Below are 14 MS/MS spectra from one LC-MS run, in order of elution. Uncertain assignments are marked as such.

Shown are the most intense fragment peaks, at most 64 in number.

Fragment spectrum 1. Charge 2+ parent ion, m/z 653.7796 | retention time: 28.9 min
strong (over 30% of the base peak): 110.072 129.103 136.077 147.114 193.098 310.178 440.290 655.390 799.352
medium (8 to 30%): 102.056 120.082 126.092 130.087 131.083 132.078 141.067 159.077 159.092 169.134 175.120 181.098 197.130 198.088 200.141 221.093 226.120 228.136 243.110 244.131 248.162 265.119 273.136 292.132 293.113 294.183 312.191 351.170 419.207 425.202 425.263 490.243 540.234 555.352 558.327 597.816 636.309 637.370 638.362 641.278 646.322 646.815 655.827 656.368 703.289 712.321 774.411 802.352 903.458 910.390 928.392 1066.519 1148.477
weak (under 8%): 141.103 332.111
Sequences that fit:
#1 ASGYESATN[Deamidated]DYK - secure
Molecular formula: C55H79N13O24
Protein match: pH-responsive protein 2 (PHR2, O13318)
Species: Candida albicans
Neutral mass: 1305.545 Da
Ion assignments: 147.11 y(1), 310.18 y(2), 425.20 y(3), 540.23 y(4), 641.28 y(5), 712.32 y(6), 799.35 y(7), 928.39 y(8), 1148.48 y(10), 159.08 b(2), 129.10 y(1)-H2O, 130.09 y(1)-NH3, 910.39 y(8)-H2O, 141.07 b(2)-H2O, 198.09 b(3)-H2O, 131.08 a(2), 332.11 int TN[Deamidated]D, 102.06 Imm-E, 136.08 Imm-Y

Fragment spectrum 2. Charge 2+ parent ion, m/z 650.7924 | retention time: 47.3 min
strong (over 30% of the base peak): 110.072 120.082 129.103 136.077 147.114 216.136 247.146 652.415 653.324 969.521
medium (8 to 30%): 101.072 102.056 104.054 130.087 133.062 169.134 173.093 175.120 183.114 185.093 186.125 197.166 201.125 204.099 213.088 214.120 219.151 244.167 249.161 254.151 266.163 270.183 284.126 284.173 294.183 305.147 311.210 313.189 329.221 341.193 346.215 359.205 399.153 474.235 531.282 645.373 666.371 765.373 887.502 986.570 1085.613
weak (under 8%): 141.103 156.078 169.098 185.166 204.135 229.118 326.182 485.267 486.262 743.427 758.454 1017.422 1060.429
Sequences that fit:
#1 PDADHNFYGHK - probable
Molecular formula: C58H77N17O18
Protein match: Tyrosine specific protein phosphatases domain-containing protein (CAALFM_C500750CA, A0A1D8PN11)
Species: Candida albicans
Neutral mass: 1299.570 Da
Termini: one end was not made by the enzyme
Ion assignments: 147.11 y(1), 284.17 y(2), 341.19 y(3), 765.37 y(6), 213.09 b(2), 284.13 b(3), 399.15 b(4), 129.10 y(1)-H2O, 130.09 y(1)-NH3, 266.16 y(2)-H2O, 185.09 a(2), 110.07 Imm-H, 120.08 Imm-F, 136.08 Imm-Y

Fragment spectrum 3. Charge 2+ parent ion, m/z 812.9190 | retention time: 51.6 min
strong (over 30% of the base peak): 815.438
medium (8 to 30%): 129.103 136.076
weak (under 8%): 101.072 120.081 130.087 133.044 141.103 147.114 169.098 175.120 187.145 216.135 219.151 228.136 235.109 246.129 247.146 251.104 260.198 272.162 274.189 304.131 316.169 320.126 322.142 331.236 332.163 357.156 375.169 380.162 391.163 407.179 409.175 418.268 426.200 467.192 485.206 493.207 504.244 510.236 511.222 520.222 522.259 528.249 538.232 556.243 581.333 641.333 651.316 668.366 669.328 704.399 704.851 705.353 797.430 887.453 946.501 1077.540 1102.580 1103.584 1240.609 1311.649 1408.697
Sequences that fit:
#1 SKPAYMNQSLTEVR selected as M+1 - secure
Molecular formula: C69H114N20O23S
Protein match: Serine/threonine protein kinase (YAK1, A0A1D8PH81)
Species: Candida albicans
Neutral mass: 1623.823 Da (M+1 peak)
Ion assignments: 175.12 y(1), 274.19 y(2), 704.40 y(6), 946.50 y(8), 1077.54 y(9), 1240.61 y(10), 1311.65 y(11), 1408.70 y(12), 704.85 y(12)++, 216.14 b(2), 815.44 y(7)-NH3, 141.10 int PA-CO, 169.10 int PA, 235.11 int AY, 332.16 int PAY, 101.07 Imm-Q, 136.08 Imm-Y, 705.35 y(12)++ 13C

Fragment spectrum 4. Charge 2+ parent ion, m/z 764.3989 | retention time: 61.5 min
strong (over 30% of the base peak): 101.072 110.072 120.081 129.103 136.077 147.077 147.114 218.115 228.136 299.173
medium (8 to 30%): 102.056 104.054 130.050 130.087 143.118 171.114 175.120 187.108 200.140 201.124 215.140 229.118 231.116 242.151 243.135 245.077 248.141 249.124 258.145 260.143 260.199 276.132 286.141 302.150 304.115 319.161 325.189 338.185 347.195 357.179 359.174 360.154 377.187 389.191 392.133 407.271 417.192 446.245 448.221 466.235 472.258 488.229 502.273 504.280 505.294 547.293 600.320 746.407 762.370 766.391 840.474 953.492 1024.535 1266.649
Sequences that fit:
#1 MKEIAEGYLGSTVK selected as M+2 - uncertain
Neutral mass: 1526.783 Da (M+2 peak)
Ion assignments: 147.11 y(1), 953.49 y(9), 1024.54 y(10), 1266.65 y(12), 260.14 b(2), 389.19 b(3), 502.27 b(4), 129.10 y(1)-H2O, 130.09 y(1)-NH3, 102.06 Imm-E, 104.05 Imm-M, 136.08 Imm-Y

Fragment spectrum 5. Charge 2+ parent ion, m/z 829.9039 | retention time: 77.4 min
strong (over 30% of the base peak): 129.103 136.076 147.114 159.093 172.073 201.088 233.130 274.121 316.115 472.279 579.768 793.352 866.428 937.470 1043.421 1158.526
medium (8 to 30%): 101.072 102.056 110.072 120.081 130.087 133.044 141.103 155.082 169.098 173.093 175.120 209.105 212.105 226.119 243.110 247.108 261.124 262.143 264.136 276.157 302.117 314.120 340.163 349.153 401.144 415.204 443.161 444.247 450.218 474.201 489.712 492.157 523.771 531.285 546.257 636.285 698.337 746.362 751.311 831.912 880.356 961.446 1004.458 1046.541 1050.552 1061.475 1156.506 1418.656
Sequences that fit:
#1 QYGC[Carbamidomethyl]VIAPATEFSSK selected as M+1 - probable
Molecular formula: C73H112N18O24S
Protein match: Uncharacterized protein (CAALFM_C700010CA, A0A1D8PQG9)
Species: Candida albicans
Neutral mass: 1657.793 Da (M+1 peak)
Ion assignments: 147.11 y(1), 698.34 y(6), 866.43 y(8), 937.47 y(9), 1050.55 y(10), 349.15 b(3), 129.10 y(1)-H2O, 130.09 y(1)-NH3, 274.12 b(2)-H2O, 492.16 b(4)-NH3, 101.07 a(1), 264.14 a(2), 546.26 int PATEF, 102.06 Imm-E, 120.08 Imm-F, 133.04 Imm-C(cam), 136.08 Imm-Y

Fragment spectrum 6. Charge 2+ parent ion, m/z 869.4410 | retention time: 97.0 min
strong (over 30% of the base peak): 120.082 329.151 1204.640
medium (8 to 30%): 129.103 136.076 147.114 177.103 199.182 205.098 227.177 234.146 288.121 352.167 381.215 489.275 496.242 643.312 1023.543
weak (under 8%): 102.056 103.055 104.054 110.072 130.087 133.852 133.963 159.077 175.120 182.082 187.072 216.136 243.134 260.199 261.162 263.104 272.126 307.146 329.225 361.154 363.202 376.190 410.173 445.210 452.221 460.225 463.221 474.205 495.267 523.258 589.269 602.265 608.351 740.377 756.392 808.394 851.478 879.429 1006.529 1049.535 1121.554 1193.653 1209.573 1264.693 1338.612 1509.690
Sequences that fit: none found
Neutral mass: 1736.867 Da

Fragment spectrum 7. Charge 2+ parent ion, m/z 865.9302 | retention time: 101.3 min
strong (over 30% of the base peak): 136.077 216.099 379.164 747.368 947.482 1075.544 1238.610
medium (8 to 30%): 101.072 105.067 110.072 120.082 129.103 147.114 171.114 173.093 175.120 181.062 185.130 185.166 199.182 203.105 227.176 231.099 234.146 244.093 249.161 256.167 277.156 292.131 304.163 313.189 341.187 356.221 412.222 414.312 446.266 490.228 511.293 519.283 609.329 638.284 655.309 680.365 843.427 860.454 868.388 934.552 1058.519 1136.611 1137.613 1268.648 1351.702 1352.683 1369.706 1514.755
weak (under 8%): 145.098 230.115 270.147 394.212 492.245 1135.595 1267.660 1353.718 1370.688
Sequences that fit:
#1 SQYLYQSLGSLGEER selected as M+1 - secure
Molecular formula: C75H116N20O27
Protein match: Exocyst complex protein EXO70 (EXO70, Q5AH25)
Species: Candida albicans
Neutral mass: 1729.846 Da (M+1 peak)
Ion assignments: 175.12 y(1), 304.16 y(2), 490.23 y(4), 747.37 y(7), 860.45 y(8), 947.48 y(9), 1075.54 y(10), 1238.61 y(11), 1351.70 y(12), 1514.76 y(13), 216.10 b(2), 379.16 b(3), 492.25 b(4), 655.31 b(5), 843.43 y(8)-NH3, 1058.52 y(10)-NH3, 638.28 b(5)-NH3, 171.11 int LG, 249.16 int YL-CO, 277.16 int YL, 292.13 int QY, 101.07 Imm-Q, 136.08 Imm-Y

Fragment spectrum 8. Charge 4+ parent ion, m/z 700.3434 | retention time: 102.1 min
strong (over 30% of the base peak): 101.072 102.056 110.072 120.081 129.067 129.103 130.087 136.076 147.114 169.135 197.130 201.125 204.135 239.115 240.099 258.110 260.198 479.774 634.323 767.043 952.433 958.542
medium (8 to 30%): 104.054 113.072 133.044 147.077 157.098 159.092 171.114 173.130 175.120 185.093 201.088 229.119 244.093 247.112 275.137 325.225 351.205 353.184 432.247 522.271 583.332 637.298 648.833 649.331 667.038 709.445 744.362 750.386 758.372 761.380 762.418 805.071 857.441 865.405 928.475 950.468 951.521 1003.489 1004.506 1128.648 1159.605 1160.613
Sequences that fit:
#1 GAEQLGAGDVEKEYPHLNQWAEDIK selected as M+1 - favoured
#2 GAEQ[Deamidated]LGAGDVEKEYPHLNQWAEDIK - outside chance
Neutral mass: 2797.344 Da (M+1 peak)
Ion assignments (first sequence): 147.11 y(1), 260.20 y(2), 761.38 y(6), 1003.49 y(8), 950.47 y(15)++, 767.04 y(20)+++, 129.07 b(2), 258.11 b(3), 129.10 y(1)-H2O, 130.09 y(1)-NH3, 744.36 y(6)-NH3, 240.10 b(3)-H2O, 101.07 a(2), 244.09 int AGD, 102.06 Imm-E, 110.07 Imm-H, 136.08 Imm-Y, 159.09 Imm-W

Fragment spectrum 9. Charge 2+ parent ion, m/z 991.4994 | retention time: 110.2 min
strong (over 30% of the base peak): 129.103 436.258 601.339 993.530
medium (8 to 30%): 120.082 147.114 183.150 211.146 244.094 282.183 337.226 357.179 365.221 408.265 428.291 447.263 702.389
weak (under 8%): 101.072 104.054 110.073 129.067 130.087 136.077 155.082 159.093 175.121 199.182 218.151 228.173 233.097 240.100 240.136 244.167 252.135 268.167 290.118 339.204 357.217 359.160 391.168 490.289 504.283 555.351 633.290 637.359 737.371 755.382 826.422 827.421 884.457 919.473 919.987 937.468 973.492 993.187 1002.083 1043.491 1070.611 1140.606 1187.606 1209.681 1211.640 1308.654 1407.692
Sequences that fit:
#1 LISMEGYGTDVYLHLNR selected as M+1 - outside chance
Neutral mass: 1980.984 Da (M+1 peak)
Ion assignments: 175.12 y(1), 1187.61 y(10), 1407.69 y(12), 199.18 a(2), 104.05 Imm-M, 110.07 Imm-H, 136.08 Imm-Y

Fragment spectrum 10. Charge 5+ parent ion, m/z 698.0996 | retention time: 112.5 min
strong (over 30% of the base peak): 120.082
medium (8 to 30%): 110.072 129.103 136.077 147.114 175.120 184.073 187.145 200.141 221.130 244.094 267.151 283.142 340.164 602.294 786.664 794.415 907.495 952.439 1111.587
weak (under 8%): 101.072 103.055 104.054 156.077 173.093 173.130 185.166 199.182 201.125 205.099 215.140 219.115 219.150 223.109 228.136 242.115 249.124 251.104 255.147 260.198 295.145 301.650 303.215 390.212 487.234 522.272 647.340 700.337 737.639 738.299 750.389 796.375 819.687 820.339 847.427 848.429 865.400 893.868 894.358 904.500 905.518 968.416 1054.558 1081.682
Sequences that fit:
#1 FFGDDQTAFVFTADHGMSDFGSHGDGHPDNTR selected as M+1 - probable
Molecular formula: C151H205N43O52S
Protein match: GPI ethanolamine phosphate transferase 1 (MCD4, Q5A3M6)
Species: Candida albicans
Neutral mass: 3485.462 Da (M+1 peak)
Ion assignments: 175.12 y(1), 390.21 y(3), 602.29 y(5), 301.65 y(5)++, 796.38 y(7), 968.42 y(9), 893.87 y(17)++, 737.64 y(21)+++, 786.66 y(22)+++, 819.69 y(23)+++, 295.15 b(2), 487.23 y(4)-H2O, 267.15 a(2), 173.09 int TA, 205.10 int FG, 219.12 int AF, 221.13 int FT-CO, 244.09 int DQ, 249.12 int FT, 101.07 Imm-Q, 104.05 Imm-M, 110.07 Imm-H, 120.08 Imm-F

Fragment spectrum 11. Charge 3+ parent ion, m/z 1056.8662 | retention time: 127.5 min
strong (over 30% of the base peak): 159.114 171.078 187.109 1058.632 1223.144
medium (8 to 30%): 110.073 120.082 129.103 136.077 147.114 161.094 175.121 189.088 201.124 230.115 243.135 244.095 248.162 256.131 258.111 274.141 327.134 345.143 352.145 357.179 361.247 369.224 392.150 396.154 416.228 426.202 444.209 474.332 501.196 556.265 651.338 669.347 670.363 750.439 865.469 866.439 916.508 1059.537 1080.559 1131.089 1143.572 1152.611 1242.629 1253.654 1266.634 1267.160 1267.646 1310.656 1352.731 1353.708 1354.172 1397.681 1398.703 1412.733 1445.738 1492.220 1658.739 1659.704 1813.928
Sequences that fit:
#1 SVSTSSSSPSTSTASPHNLVTSSIDEFIITK selected as M+1 - secure
Molecular formula: C134H219N35O53
Protein match: ADP-ribosylation factor GTPase-activating protein (AGE1, A0A1D8PD25)
Species: Candida albicans
Neutral mass: 3167.577 Da (M+1 peak)
Ion assignments: 147.11 y(1), 248.16 y(2), 361.25 y(3), 474.33 y(4), 750.44 y(6), 865.47 y(7), 1152.61 y(10), 1253.65 y(11), 1352.73 y(12), 1080.56 y(20)++, 1131.09 y(21)++, 1223.14 y(23)++, 1266.63 y(24)++, 187.11 b(2), 274.14 b(3), 129.10 y(1)-H2O, 256.13 b(3)-H2O, 357.18 b(4)-H2O, 444.21 b(5)-H2O, 159.11 a(2), 161.09 int ST-CO, 171.08 int ST-H2O, 189.09 int ST, 201.12 int VT, 110.07 Imm-H, 120.08 Imm-F

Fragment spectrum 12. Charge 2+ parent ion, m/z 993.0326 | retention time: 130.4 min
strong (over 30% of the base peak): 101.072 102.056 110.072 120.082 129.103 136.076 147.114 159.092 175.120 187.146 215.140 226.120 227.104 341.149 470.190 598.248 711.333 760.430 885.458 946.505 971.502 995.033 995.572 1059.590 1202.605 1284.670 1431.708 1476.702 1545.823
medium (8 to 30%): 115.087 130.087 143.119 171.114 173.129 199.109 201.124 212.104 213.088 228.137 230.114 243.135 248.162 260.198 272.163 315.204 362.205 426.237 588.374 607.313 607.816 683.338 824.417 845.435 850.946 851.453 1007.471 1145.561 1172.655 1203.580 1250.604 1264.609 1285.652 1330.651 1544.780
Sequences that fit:
#1 TLPQDEQLIWGDSLQLK selected as M+1 - secure
Molecular formula: C89H142N22O29
Protein match: asparagine--tRNA ligase (CAALFM_C703640CA, Q59R23)
Species: Candida albicans
Neutral mass: 1984.051 Da (M+1 peak)
Ion assignments: 147.11 y(1), 260.20 y(2), 588.37 y(5), 760.43 y(7), 946.51 y(8), 1059.59 y(9), 885.46 y(15)++, 215.14 b(2), 129.10 y(1)-H2O, 130.09 y(1)-NH3, 187.15 a(2), 341.15 int PQD, 470.19 int PQDE, 598.25 int PQDEQ, 711.33 int PQDEQL, 101.07 Imm-Q, 102.06 Imm-E, 159.09 Imm-W

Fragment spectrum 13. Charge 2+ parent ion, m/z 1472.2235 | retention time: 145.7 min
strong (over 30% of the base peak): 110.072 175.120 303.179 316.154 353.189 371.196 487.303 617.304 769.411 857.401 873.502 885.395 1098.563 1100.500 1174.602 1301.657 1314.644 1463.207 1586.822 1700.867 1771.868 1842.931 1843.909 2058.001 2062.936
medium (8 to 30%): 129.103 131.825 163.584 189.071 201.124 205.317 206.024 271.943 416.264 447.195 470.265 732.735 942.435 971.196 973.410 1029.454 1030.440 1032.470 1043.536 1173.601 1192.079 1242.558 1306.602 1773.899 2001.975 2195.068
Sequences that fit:
#1 SLDMLGMHGSAAANTAIQNADC[Carbamidomethyl]IIALGAR selected as M+1 - probable
Molecular formula: C121H204N38O41S3
Protein match: Acetolactate synthase (ILV2, A0A1D8PJF9)
Species: Candida albicans
Neutral mass: 2942.432 Da (M+1 peak)
Ion assignments: 175.12 y(1), 303.18 y(3), 416.26 y(4), 487.30 y(5), 873.50 y(8), 1173.60 y(11), 1301.66 y(12), 1586.82 y(15), 1700.87 y(16), 1842.93 y(18), 2058.00 y(21), 2195.07 y(22), 1192.08 y(24)++, 201.12 b(2), 316.15 b(3), 447.20 b(4), 617.30 b(6), 885.40 b(8), 942.44 b(9), 1029.45 b(10), 1100.50 b(11), 1242.56 b(13), 470.27 y(5)-NH3, 857.40 a(8), 1463.21 parent-NH3++, 189.07 int GM, 110.07 Imm-H, 1174.60 y(11) 13C

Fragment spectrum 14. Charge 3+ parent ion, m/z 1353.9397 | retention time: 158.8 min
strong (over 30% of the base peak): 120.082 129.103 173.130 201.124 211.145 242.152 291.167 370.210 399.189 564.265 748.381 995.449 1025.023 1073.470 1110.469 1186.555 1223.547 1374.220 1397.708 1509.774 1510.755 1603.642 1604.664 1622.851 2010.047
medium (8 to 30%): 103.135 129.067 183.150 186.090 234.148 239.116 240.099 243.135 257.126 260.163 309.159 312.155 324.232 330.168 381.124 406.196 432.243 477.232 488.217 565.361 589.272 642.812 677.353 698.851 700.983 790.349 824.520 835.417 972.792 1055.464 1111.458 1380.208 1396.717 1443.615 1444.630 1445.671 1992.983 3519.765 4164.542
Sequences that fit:
#1 SLEC[Carbamidomethyl]VVADDVDKEDYGDLFGQVC[Carbamidomethyl]GYIDC[Carbamidomethyl]SAISADGSK selected as M+2 - probable
Molecular formula: C170H261N43O66S3
Protein match: pH-responsive protein 1 (PHR1, P43076)
Species: Candida albicans
Neutral mass: 4058.797 Da (M+2 peak)
Ion assignments: 234.15 y(2), 291.17 y(3), 406.20 y(4), 477.23 y(5), 239.12 y(5)++, 564.27 y(6), 677.35 y(7), 748.38 y(8), 835.42 y(9), 995.45 y(10), 1110.47 y(11), 1223.55 y(12), 1443.62 y(14), 1603.64 y(15), 201.12 b(2), 330.17 b(3), 589.27 b(5), 129.10 y(1)-H2O, 312.16 b(3)-H2O, 173.13 a(2), 381.12 int C[Carbamidomethyl]GY, 488.22 int EC[Carbamidomethyl]VV, 120.08 Imm-F, 1444.63 y(14) 13C

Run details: The origin of the sample is Candida albicans. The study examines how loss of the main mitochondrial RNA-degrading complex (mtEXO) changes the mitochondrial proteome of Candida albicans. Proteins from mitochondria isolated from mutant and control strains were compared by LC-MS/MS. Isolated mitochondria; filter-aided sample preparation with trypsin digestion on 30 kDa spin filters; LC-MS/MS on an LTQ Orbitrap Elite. Conditions of this sample: material: isolated mitochondria; extract: FASP trypsin digest. Proteins were cut into peptides with trypsin. How were the spectra acquired? On LTQ Orbitrap Elite, using HCD.